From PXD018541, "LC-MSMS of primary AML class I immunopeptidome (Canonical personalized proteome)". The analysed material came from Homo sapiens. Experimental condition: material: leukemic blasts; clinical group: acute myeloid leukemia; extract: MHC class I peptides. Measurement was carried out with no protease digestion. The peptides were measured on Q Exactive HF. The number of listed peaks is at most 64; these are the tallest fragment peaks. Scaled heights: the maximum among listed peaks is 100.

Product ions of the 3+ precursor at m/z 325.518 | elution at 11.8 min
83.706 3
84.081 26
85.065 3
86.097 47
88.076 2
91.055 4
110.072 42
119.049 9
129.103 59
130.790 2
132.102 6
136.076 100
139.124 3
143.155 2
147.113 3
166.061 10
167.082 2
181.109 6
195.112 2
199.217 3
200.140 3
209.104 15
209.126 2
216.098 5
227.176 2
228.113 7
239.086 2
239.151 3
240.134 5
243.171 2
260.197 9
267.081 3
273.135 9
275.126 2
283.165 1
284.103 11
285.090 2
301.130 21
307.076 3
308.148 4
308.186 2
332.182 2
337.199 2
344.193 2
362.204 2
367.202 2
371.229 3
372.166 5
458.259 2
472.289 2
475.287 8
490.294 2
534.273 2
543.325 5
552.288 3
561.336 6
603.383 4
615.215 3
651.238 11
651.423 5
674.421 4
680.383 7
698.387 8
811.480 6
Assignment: YHAKSQKL, probability 0.99
Formula: C44H71N13O12 | Calculated mass: 973.5345 Da | Bonds covered: 6 of 7 | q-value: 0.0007 | Source protein: Ras GTPase-activating-like protein IQGAP2 (IQGAP2, Q13576) | Location: 499-506 | Taxon: Homo sapiens | Neutral mass: 973.532 Da | Residues the ladder does not order: S5-Q6
Fragment annotation:
84.081,imm K-NH3
86.097,imm L/I
110.072,imm H
132.102,y1
136.076,imm Y
181.109,int. HA-CO
200.140,int. AK
209.104,int. HA
216.098,int. SQ
243.171,y2-NH3
260.197,y2
273.135,a2
301.130,b2
337.199,int. HAK
344.193,int. KSQ
371.229,y3-NH3
372.166,b3
458.259,y4-NH3
472.289,int. KSQK
475.287,y4
603.383,y5
674.421,y6
811.480,y7